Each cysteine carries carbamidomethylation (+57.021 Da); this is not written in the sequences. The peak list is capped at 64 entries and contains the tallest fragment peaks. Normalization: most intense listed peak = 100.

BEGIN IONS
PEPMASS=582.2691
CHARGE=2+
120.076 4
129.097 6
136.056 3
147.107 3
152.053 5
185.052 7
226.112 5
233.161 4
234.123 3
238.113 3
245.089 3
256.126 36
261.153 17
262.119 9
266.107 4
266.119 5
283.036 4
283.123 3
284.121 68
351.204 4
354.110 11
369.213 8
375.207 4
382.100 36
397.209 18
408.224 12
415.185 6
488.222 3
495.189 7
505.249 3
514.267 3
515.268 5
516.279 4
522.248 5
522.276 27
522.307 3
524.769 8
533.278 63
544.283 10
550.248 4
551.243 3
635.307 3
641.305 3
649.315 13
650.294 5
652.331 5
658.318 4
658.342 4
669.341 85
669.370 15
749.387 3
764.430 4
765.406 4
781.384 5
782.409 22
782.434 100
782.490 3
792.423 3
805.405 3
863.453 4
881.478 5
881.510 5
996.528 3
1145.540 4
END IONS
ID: S[+79.9663]DVLFNFNK
Confidence in the match: 99%
Mods: phosphorylation on S1; Precursor error: +15.2 ppm; Explained intensity: 56%; Bonds covered: 7 of 8; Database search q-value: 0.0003; Organism: Escherichia coli
Peak identities:
- 234.123: internal FN-CO
- 261.153: y2
- 262.119: internal FN
- 283.036: b2
- 284.121: b3-H3PO4
- 354.110: a3
- 375.207: internal LFN
- 382.100: b3
- 397.209: b4-H3PO4
- 408.224: y3
- 495.189: b4
- 505.249: y4-NH3
- 522.276: y4
- 533.278: precursor-H3PO4^2+
- 544.283: b5-H3PO4
- 658.318: b6-H3PO4
- 669.341: y5
- 765.406: y6-NH3
- 782.409: y6
- 881.478: y7
- 996.528: y8

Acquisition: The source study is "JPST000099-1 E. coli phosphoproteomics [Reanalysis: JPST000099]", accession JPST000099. In terms of species, the sample is from Escherichia coli. Experimental condition: extract: phosphopeptide enrichment. Digestion protease: trypsin. The data come from TripleTOF 5600.